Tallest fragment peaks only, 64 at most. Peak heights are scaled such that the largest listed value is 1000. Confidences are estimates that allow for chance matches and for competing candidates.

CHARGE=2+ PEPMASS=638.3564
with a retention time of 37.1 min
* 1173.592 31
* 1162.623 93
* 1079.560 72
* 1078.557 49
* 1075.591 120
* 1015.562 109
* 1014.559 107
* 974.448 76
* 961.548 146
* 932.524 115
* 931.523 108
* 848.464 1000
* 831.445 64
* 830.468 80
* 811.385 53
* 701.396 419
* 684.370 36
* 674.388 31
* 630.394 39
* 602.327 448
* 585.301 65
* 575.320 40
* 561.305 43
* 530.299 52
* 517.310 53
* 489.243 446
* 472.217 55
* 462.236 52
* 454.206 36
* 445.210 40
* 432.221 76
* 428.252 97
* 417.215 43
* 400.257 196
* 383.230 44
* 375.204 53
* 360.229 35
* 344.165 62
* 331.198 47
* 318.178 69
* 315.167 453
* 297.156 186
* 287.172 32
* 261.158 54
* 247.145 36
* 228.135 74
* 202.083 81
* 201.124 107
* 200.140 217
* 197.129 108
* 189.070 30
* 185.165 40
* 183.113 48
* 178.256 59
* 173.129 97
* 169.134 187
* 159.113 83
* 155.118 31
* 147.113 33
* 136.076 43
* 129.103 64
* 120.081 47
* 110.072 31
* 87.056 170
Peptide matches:
1. LSNIFVIGNGNK - tentative, 50%
2. ISNIFVIGNGNK - tentative, 50%
Peak annotations (first sequence): 848.46: y8+, 315.17: b3+, 602.33: y6+, 489.24: y5+, 701.40: y7+, 200.14: internal-NI-CO, 400.26: a4+, 297.16: b3-H2O+, 87.06: imm(N), 961.55: y9+, 1075.59: y10+, 1015.56: b10+, 201.12: b2+, 428.25: b4+, 173.13: a2+, 1162.62: y11+, 202.08: internal-SN, 432.22: y4+, 228.14: internal-NI, 318.18: y3+, 585.30: y6-NH3+, 831.45: y8-NH3+, 129.10: y1-H2O+, 472.22: y5-NH3+, 261.16: y2+, 375.20: internal-NIF, 462.24: internal-SNIF, 183.11: b2-H2O+, 120.08: imm(F), 575.32: b5+, 684.37: y7-NH3+, 247.15: internal-FV, 360.23: internal-IFV, 147.11: y1+, 287.17: a3+, 674.39: b6+

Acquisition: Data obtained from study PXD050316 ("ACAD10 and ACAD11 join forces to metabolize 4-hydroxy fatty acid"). The origin of the sample is Homo sapiens. Sample details: material: cell lysate affinity pull-down; extract: anti-HA pull-down. Digest: trypsin. The instrument was Orbitrap Fusion Lumos, and the fragmentation method was HCD.